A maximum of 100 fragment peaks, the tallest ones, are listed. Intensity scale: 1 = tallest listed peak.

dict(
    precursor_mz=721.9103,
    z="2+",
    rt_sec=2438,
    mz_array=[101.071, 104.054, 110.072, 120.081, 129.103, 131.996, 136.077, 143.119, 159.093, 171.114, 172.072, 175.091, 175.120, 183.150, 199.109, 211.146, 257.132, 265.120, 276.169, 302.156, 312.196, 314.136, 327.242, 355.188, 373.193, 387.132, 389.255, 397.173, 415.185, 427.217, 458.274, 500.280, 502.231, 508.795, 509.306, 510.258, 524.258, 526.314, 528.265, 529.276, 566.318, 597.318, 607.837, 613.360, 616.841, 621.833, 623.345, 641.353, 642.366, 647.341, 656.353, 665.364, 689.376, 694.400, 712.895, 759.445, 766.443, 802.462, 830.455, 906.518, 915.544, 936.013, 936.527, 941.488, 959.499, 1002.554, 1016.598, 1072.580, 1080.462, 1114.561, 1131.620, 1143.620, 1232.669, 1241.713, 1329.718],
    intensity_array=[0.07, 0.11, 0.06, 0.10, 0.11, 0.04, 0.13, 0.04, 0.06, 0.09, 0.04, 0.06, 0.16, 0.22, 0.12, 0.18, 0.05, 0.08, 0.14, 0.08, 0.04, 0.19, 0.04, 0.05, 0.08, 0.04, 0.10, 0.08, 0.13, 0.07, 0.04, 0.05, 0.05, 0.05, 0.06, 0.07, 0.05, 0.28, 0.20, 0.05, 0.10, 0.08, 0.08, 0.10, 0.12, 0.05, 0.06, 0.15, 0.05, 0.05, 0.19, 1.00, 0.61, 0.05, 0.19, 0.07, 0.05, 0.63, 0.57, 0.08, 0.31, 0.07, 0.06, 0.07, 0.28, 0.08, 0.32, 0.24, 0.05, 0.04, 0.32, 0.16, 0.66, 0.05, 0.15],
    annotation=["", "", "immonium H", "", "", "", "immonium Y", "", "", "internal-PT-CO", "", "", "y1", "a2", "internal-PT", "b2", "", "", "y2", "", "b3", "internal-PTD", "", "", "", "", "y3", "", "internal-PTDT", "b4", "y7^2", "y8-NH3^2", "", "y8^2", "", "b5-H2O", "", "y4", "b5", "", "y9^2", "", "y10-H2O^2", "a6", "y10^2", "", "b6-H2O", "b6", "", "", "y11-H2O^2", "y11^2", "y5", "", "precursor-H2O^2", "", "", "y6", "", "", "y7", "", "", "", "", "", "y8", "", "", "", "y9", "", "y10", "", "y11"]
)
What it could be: {"LPTDTLLYHLTR": "confident"}
Elemental formula: C66H107N17O19; Theoretical neutral mass: 1441.7929 Da; Error: +9.1 ppm; Intensity explained: 68%; Bonds covered: 11 of 11; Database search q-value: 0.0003; Residues whose order the peaks leave open: none

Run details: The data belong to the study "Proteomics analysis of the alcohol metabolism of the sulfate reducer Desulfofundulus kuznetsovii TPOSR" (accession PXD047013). The sample was taken from Desulfofundulus sp. TPOSR. Cell pellets sonicated in Tris-HCl, reduced (DTT), denatured (urea), alkylated (acrylamide), protein aggregation capture on magnetic beads, trypsin digestion, C8 cleanup; nanoLC C18 50 min gradient, Orbitrap Exploris 480 MS/MS, label-free quantification. Recorded for this sample: strain: TPOSR (DSM 110707); genome: GCF_011393055.1; material: cells; treatment: lactate (20 mM) as electron donor; time: mid-exponential phase. Enzyme used for proteolysis: trypsin. MS/MS on Orbitrap Exploris 480, fragmentation by HCD.